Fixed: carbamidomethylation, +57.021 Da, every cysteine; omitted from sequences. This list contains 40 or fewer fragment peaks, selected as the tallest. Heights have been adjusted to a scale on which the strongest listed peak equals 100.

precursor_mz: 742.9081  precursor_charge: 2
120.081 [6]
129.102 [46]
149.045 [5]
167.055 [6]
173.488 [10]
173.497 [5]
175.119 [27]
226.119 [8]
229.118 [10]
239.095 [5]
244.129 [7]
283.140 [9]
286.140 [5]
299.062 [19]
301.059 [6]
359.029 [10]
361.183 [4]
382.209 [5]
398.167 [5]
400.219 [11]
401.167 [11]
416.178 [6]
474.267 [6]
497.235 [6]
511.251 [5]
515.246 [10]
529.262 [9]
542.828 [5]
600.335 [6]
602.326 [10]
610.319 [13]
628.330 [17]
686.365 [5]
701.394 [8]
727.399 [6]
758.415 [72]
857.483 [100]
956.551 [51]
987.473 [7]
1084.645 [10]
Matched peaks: y1 +R = 175.119; y3 +AD = 361.183; y4 +L = 474.267; y5 +Q = 602.326; y6 +V = 701.394; y7 +G = 758.415; y8 +V = 857.483; y9 +V = 956.551; y10 +K = 1084.645; y10^2 = 542.828; y11^2 +D = 600.335; y13^2 +DG = 686.365; b2 +ID = 229.118; b3 +G = 286.140; b4 +D = 401.167; b5 +K = 529.262; b6 +V = 628.330; b7 +V = 727.399; b5-18 = 511.251; b6-18 = 610.319; internal DK = 244.129; internal GDKV = 400.219; internal DGDK = 416.178
Ranking:
1) IDGDKVVGVQLADR [almost certain, 99%]
Modified residues: none; Molecular formula: C63H109N19O22; Bonds covered: 12 of 13; Order not fixed by the main ion series: A12-D13

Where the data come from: Digestion of the proteins employed trypsin. Precursors were fragmented using HCD; instrument: Orbitrap Fusion.